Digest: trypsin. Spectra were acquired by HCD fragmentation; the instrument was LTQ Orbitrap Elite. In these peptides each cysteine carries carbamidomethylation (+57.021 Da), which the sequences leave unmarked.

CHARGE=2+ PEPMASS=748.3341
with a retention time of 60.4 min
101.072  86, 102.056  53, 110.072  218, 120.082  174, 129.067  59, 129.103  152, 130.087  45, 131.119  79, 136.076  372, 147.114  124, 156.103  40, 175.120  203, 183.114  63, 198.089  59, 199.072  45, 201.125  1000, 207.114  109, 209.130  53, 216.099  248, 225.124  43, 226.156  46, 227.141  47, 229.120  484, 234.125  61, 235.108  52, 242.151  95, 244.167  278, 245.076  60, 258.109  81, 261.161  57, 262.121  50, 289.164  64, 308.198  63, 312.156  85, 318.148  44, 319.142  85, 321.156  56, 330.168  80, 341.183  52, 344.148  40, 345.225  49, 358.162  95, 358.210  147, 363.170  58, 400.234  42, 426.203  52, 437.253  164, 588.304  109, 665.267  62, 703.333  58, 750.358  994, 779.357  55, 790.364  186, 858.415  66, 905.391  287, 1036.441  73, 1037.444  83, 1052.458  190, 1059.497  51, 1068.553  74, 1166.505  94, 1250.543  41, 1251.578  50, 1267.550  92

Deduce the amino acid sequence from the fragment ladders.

The precursor at m/z 748.3341 with charge 2+ has a neutral mass of 1494.654 Da.

y series, read from the C-terminus, beginning at water plus a proton (19.018):
y1 147.114: +128.096 = K
y2 244.167: +97.053 = P
y3 358.210: +114.043 = N
y5 588.304: +230.094 = a gap that may be E + T, or M + V (this step gives no order)
y6 703.333: +115.029 = D
y7 790.364: +87.031 = S
y8 905.391: +115.027 = D
y9 1052.458: +147.067 = F
y10 1166.505: +114.047 = N
y11 1267.550: +101.045 = T
How far from the last y ion to MH+? 228.11 = a gap that may be D + L/I, or E + V, or M + P (this step gives no order)

b ladder (N-terminus first), start = proton (1.007):
b2 229.120: +228.113 = a gap that may be D + L/I, or E + V, or M + P (this step gives no order)
b3 330.168: +101.048 = T

That gives <228.113>TNFDSD<230.094>NPK; these steps do not settle the rest.

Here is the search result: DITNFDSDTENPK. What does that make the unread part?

228.113 = DI (calculated 228.111)
230.094 = TE (calculated 230.090)
Whole peptide: calculated 1494.647 Da, measured 1494.654.

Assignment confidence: 99%
Peaks accounted for: 147.114: y1; 244.167: y2; 358.210: y3; 588.304: y5; 703.333: y6; 790.364: y7; 905.391: y8; 1052.458: y9; 1166.505: y10; 1267.550: y11; 229.120: b2; 330.168: b3; 129.103: y1-H2O; 130.087: y1-NH3; 226.156: y2-H2O; 227.141: y2-NH3; 341.183: y3-NH3; 312.156: b3-H2O; 426.203: b4-H2O; 201.125: a2; 198.089: TN-H2O internal; 216.099: TN internal; 234.125: NF-CO internal; 262.121: NF internal; 363.170: TNF internal; 102.056: Imm-E; 120.082: Imm-F